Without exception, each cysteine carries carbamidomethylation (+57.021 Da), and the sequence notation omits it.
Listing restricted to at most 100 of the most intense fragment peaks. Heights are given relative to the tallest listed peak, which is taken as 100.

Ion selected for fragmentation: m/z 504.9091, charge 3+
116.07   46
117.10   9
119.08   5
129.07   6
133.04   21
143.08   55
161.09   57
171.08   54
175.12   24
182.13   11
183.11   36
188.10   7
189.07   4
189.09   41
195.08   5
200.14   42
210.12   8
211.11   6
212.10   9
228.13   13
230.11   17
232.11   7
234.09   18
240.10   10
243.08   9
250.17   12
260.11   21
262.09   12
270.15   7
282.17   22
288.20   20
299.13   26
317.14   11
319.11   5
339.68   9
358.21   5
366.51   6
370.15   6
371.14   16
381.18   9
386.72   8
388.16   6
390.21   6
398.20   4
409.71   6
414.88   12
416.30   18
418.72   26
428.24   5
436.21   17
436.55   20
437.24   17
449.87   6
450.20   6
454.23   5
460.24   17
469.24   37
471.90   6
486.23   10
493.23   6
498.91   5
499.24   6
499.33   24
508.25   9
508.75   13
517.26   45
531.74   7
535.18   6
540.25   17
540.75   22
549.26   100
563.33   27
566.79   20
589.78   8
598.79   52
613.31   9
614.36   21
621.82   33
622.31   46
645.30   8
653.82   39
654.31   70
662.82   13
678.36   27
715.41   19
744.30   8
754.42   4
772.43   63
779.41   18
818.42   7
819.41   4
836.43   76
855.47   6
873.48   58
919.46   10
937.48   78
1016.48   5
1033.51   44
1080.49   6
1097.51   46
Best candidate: STQVCTGTDM[+15.9949]KLR (99%)
Elemental formula: C59H105N19O23S2
Precursor mass error: -1.2 ppm
Neutral mass: 1511.705 Da
Peptide ends: one end was not made by the enzyme
Order not fixed by the main ion series: S1-T2
Labelled peaks:
133.04 → imm(C(cam))
161.09 → a(2)
171.08 → b(2)-18
175.12 → y(1)
189.09 → b(2)
200.14 → y(3)-17^2+
212.10 → internal-TQ-18
228.13 → internal-QV
230.11 → internal-TQ
232.11 → internal-VC-28
234.09 → internal-CT-28
250.17 → y(4)-64^2+
260.11 → internal-VC
262.09 → internal-CT
282.17 → y(4)^2+
288.20 → y(2)
299.13 → b(3)-18
317.14 → b(3)
319.11 → internal-CTG
339.68 → y(5)^2+
358.21 → y(6)-64^2+
386.72 → y(7)-64^2+
388.16 → internal-QVC
390.21 → y(6)^2+
398.20 → b(4)-18
409.71 → y(7)-18^2+
416.30 → y(3)
418.72 → y(7)^2+
437.24 → y(8)-64^2+
460.24 → y(8)-18^2+
469.24 → y(8)^2+
498.91 → precursor-18^3+
499.24 → precursor-18^3+ isotope
499.33 → y(4)-64
517.26 → y(9)-64^2+
540.25 → y(9)-18^2+
540.75 → y(9)-17^2+
549.26 → y(9)^2+
563.33 → y(4)
566.79 → y(10)-64^2+
589.78 → y(10)-18^2+
598.79 → y(10)^2+
614.36 → y(5)-64
653.82 → y(11)-18^2+
654.31 → y(11)-17^2+
662.82 → y(11)^2+
678.36 → y(5)
715.41 → y(6)-64
772.43 → y(7)-64
779.41 → y(6)
818.42 → y(7)-18
836.43 → y(7)
873.48 → y(8)-64
919.46 → y(8)-18
937.48 → y(8)
1033.51 → y(9)-64
1080.49 → y(9)-17
1097.51 → y(9)

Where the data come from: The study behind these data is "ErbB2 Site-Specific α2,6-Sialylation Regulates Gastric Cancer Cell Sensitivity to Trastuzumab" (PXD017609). Biological source: Homo sapiens. Cleaved with trypsin. Fragmentation by HCD; spectra measured on Orbitrap Fusion.